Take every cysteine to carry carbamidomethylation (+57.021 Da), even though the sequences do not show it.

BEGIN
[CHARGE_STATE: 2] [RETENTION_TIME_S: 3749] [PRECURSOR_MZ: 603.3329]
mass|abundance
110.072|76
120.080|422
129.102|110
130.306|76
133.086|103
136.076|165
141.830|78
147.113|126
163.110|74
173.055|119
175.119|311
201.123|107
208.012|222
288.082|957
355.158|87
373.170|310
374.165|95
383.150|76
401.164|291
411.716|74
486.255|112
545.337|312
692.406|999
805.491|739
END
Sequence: N(deam)GDIIFSALVR, 0.98
Mods: deamidation on N1
Elemental formula: C54H88N14O17
Theoretical neutral mass: 1204.6452 Da
Precursor mass error: +5.0 ppm
Matched intensity: 75%
Bonds covered: 6 of 10
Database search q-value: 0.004
Measured neutral mass: 1204.651 Da
Residues the ladder does not order: N1-G2, S7-V10
What each peak is:
692.406 → y6
288.082 → b3
805.491 → y7
120.080 → immonium F
545.337 → y5
175.119 → y1
373.170 → a4
401.164 → b4
173.055 → b2
383.150 → b4-18

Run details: Digestion of the proteins employed trypsin. Acquisition details: instrument Q Exactive, fragmentation HCD.